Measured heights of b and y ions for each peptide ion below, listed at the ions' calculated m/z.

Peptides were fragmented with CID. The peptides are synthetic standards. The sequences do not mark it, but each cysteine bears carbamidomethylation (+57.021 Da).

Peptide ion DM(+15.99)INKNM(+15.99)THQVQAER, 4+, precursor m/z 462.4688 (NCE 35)
• 175.119; 4 <y1>
• 188.103; 1 <y3²⁺>
• 252.132; 2 <y4²⁺>
• 263.070; 25 <b2>
• 289.819; 1 <y7³⁺>
• 301.666; 4 <y5²⁺>
• 304.162; 4 <y2>
• 309.649; 1 <b5²⁺>
• 365.696; 3 <y6²⁺>
• 366.671; 2 <b6²⁺>
• 372.514; 2 <y9³⁺>
• 375.199; 37 <y3>
• 376.154; 13 <b3>
• 410.528; 7 <y10³⁺>
• 415.850; 10 <b10³⁺>
• 434.225; 49 <y7²⁺>
• 440.189; 9 <b7²⁺>
• 484.749; 21 <y8²⁺>
• 490.197; 2 <b4>
• 490.712; 1 <b8²⁺>
• 491.241; 1 <y12³⁺>
• 491.559; 100 <b12³⁺>
• 503.257; 22 <y4>
• 515.238; 2 <b13³⁺>
• 558.252; 11 <b14³⁺>
• 558.267; 11 <y9²⁺>
• 559.242; 7 <b9²⁺>
• 577.947; 4 <y14³⁺>
• 602.326; 6 <y5>
• 615.288; 12 <y10²⁺>
• 618.292; 2 <b5>
• 623.271; 10 <b10²⁺>
• 672.805; 12 <b11²⁺>
• 679.336; 4 <y11²⁺>
• 730.384; 2 <y6>
• 732.334; 1 <b6>
• 736.835; 2 <b12²⁺>
• 772.353; 1 <b13²⁺>
• 866.417; 1 <y14²⁺>
• 879.370; 1 <b7>
• 980.418; 1 <b8>

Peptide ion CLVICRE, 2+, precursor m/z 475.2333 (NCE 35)
• 148.060; 1 <y1>
• 274.122; 39 <b2>
• 289.142; 1 <y4²⁺>
• 304.162; 6 <y2>
• 338.676; 3 <y5²⁺>
• 373.190; 61 <b3>
• 401.707; 11 <b6²⁺>
• 464.192; 29 <y3>
• 486.274; 4 <b4>
• 577.276; 86 <y4>
• 646.305; 2 <b5>
• 676.345; 100 <y5>
• 789.429; 2 <y6>
• 802.406; 2 <b6>

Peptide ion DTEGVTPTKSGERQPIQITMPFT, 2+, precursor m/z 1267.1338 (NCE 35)
• 364.187; 3 <y3>
• 403.146; 4 <b4>
• 495.227; 6 <y4>
• 502.214; 5 <b5>
• 537.259; 1 <b11²⁺>
• 596.275; 2 <y5>
• 603.262; 13 <b6>
• 666.361; 5 <y11²⁺>
• 700.315; 1 <b7>
• 709.359; 3 <y6>
• 743.860; 3 <b14²⁺>
• 759.393; 1 <y13²⁺>
• 792.387; 1 <b15²⁺>
• 801.362; 2 <b8>
• 837.417; 4 <y7>
• 848.929; 3 <b16²⁺>
• 866.956; 3 <y15²⁺>
• 912.958; 26 <b17²⁺>
• 929.457; 1 <b9>
• 950.502; 2 <y8>
• 966.006; 23 <y17²⁺>
• 969.500; 23 <b18²⁺>
• 1016.490; 23 <b10>
• 1016.530; 23 <y18²⁺>
• 1020.024; 23 <b19²⁺>
• 1047.554; 17 <y9>
• 1073.511; 4 <b11>
• 1085.544; 98 <b20²⁺>
• 1094.575; 41 <y20²⁺>
• 1134.070; 4 <b21²⁺>
• 1159.096; 8 <y21²⁺>
• 1175.613; 5 <y10>
• 1202.554; 11 <b12>
• 1207.605; 33 <b22²⁺>
• 1209.620; 100 <y22²⁺>
• 1331.714; 17 <y11>
• 1358.655; 7 <b13>
• 1460.757; 3 <y12>
• 1486.713; 19 <b14>
• 1517.778; 13 <y13>
• 1583.766; 2 <b15>
• 1604.810; 23 <y14>
• 1696.850; 19 <b16>
• 1732.905; 5 <y15>
• 1824.909; 14 <b17>
• 1833.953; 2 <y16>
• 1931.005; 21 <y17>
• 1937.993; 8 <b18>

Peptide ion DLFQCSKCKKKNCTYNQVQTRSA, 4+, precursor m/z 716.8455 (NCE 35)
• 229.118; 4 <b2>
• 281.651; 2 <y5²⁺>
• 331.185; 6 <y6²⁺>
• 333.188; 4 <y3>
• 376.187; 3 <b3>
• 395.214; 1 <y7²⁺>
• 434.236; 22 <y4>
• 440.205; 2 <b7²⁺>
• 452.236; 4 <y8²⁺>
• 475.244; 2 <b11³⁺>
• 504.245; 4 <b4>
• 513.259; 4 <b12³⁺>
• 520.220; 2 <b8²⁺>
• 533.767; 4 <y9²⁺>
• 562.294; 100 <y5>
• 566.602; 3 <b13³⁺>
• 566.618; 3 <y14³⁺>
• 584.268; 10 <b9²⁺>
• 584.291; 10 <y10²⁺>
• 600.285; 14 <b14³⁺>
• 609.316; 11 <y15³⁺>
• 654.639; 57 <b15³⁺>
• 661.363; 60 <y6>
• 662.660; 39 <y16³⁺>
• 664.276; 18 <b5>
• 664.307; 18 <y11²⁺>
• 692.654; 33 <b16³⁺>
• 705.358; 19 <y17³⁺>
• 721.328; 2 <y12²⁺>
• 735.340; 64 <b17³⁺>
• 751.308; 6 <b6>
• 785.376; 5 <y13²⁺>
• 787.712; 13 <y19³⁺>
• 789.421; 18 <y7>
• 811.049; 10 <b19³⁺>
• 830.398; 18 <y20³⁺>
• 844.731; 13 <b20³⁺>
• 849.400; 9 <b13²⁺>
• 849.423; 9 <y14²⁺>
• 879.403; 37 <b7>
• 879.421; 37 <y21³⁺>
• 899.923; 6 <b14²⁺>
• 903.464; 21 <y8>
• 913.471; 2 <y15²⁺>
• 925.776; 7 <b22³⁺>
• 981.455; 34 <b15²⁺>
• 993.486; 4 <y16²⁺>
• 1038.477; 13 <b16²⁺>
• 1039.434; 8 <b8>
• 1057.533; 3 <y17²⁺>
• 1066.528; 4 <y9>
• 1102.506; 18 <b17²⁺>
• 1152.040; 8 <b18²⁺>
• 1167.529; 2 <b9>
• 1167.575; 2 <y10>
• 1318.628; 1 <y21²⁺>
• 1344.644; 1 <b21²⁺>
• 1423.719; 1 <b11>
• 1441.649; 1 <y12>

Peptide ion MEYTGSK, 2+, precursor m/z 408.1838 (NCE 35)
• 147.113; 10 <y1>
• 234.145; 4 <y2>
• 261.090; 49 <b2>
• 278.142; 6 <y5²⁺>
• 291.166; 2 <y3>
• 342.664; 4 <y6²⁺>
• 392.214; 16 <y4>
• 424.154; 3 <b3>
• 525.201; 5 <b4>
• 555.277; 100 <y5>
• 582.223; 2 <b5>
• 669.255; 11 <b6>
• 684.320; 44 <y6>

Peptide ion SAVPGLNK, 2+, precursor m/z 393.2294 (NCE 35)
• 147.113; 1 <y1>
• 159.076; 11 <b2>
• 258.145; 42 <b3>
• 261.156; 1 <y2>
• 264.661; 2 <y5²⁺>
• 314.195; 15 <y6²⁺>
• 355.198; 1 <b4>
• 374.240; 1 <y3>
• 412.219; 1 <b5>
• 431.261; 1 <y4>
• 525.303; 1 <b6>
• 528.314; 100 <y5>
• 627.382; 18 <y6>
• 639.346; 1 <b7>
• 698.420; 1 <y7>